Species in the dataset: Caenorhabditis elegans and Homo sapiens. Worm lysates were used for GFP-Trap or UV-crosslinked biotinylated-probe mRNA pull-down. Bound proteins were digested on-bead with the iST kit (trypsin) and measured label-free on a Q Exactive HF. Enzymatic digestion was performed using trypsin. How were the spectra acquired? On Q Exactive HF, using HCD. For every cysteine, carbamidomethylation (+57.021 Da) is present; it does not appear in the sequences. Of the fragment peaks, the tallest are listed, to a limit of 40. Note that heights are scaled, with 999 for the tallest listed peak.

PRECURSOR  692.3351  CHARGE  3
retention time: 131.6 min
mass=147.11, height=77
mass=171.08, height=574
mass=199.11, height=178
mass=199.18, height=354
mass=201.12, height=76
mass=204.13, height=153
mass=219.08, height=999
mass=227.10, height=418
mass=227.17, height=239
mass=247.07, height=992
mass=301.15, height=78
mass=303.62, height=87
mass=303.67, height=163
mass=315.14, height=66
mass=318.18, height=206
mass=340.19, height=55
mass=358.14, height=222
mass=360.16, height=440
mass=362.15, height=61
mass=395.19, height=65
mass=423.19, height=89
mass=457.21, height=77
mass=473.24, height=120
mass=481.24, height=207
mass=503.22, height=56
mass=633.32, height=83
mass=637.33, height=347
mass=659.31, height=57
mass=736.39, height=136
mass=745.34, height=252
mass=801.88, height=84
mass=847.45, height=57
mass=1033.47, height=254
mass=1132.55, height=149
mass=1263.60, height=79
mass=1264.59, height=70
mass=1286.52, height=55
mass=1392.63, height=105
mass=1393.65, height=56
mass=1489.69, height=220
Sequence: unknown
Neutral mass: 2073.983 Da